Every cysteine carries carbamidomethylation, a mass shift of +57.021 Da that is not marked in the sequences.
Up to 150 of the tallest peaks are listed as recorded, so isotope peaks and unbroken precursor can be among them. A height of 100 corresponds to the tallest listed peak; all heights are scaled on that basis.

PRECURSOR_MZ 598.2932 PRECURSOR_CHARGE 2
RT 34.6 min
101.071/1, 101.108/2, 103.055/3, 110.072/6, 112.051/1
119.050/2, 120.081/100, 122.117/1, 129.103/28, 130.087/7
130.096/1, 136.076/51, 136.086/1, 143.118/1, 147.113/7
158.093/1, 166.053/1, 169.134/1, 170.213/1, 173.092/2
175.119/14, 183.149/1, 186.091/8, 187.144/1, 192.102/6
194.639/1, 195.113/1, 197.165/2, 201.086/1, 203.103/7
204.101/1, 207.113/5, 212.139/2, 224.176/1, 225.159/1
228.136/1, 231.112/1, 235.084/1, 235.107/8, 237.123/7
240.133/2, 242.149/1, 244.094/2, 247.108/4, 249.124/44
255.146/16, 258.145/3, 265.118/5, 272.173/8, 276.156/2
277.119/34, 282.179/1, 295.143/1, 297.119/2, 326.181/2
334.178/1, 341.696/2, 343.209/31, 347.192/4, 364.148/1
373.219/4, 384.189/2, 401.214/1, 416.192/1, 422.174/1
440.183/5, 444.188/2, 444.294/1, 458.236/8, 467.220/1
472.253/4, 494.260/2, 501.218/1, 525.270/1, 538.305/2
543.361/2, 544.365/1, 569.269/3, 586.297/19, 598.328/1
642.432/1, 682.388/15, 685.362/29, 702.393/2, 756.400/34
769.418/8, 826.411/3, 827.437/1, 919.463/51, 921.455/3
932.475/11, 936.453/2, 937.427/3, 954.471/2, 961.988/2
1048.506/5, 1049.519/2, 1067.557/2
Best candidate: FEYAVQDAPR (prob. 0.99)
Modified residues: none
Chemical formula: C54H78N14O17
Intensity explained: 69%
Protein: Glucose-1-phosphate thymidylyltransferase (rfbA, S6A2J2)
Position in protein: 75-84
Measured neutral mass: 1194.572 Da
Fragment matches: 120.081 -> imm. F; 136.076 -> imm. Y; 919.463 -> y8; 249.124 -> a2; 756.400 -> y7; 277.119 -> b2; 343.209 -> y3; 685.362 -> y6; 586.297 -> y5; 255.146 -> y2-NH3; 175.119 -> y1; 458.236 -> y4; 235.107 -> YA internal; 272.173 -> y2; 1048.506 -> y9; 440.183 -> b3; 207.113 -> YA-CO internal; 569.269 -> y5-NH3; 244.094 -> QD internal; 326.181 -> y3-NH3; 101.071 -> imm. Q; 158.093 -> y1-NH3; 422.174 -> b3-H2O; 334.178 -> y6-H2O^2; 364.148 -> EYA internal; 228.136 -> VQ internal
Probable second peptide in the scan: KLQGQFFAEK/2 at m/z 598.33, with 147.113 -> y1; 276.156 -> y2; 347.192 -> y3; 494.260 -> y4; 702.393 -> b6; 826.411 -> y7; 954.471 -> y8; 1067.557 -> y9

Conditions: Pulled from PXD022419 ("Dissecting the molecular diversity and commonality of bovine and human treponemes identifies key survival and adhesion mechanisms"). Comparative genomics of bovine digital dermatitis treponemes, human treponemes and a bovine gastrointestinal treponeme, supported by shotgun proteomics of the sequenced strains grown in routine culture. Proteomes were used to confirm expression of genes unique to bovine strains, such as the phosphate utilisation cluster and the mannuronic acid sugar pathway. Conditions of this sample: organism: Treponema pedis; material: cell pellet. Protein cleavage by trypsin. Source instrument: Q Exactive.